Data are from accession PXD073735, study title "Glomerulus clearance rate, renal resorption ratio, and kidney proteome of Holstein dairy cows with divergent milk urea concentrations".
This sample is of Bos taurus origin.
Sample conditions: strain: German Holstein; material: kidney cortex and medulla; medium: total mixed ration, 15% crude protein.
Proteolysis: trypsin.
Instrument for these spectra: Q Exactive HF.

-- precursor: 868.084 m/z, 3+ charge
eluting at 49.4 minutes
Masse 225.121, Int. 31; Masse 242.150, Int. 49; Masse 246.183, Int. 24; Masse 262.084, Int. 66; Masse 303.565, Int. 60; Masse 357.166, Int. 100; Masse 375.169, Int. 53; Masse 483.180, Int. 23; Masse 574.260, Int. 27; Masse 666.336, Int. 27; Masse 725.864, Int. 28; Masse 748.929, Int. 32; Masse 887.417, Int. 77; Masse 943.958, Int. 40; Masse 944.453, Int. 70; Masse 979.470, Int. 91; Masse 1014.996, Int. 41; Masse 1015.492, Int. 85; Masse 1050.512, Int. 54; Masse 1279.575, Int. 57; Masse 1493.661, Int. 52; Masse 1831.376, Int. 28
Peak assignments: 242.150 = int. LQ; 246.183 = y2; 262.084 = b2; 375.169 = b3; 574.260 = b5; 887.417 = y16(2+); 943.958 = y17(2+); 944.453 = y17(2+) M+1; 979.470 = y18(2+); 1014.996 = y19(2+); 1015.492 = y19(2+) M+1; 1050.512 = y20(2+)
ID: C(pam)SLQAAAILDTNDAHQTETSSQVK
Probability: 90%
PTMs: propionamide on C1
Elemental formula: C106H176N32O42S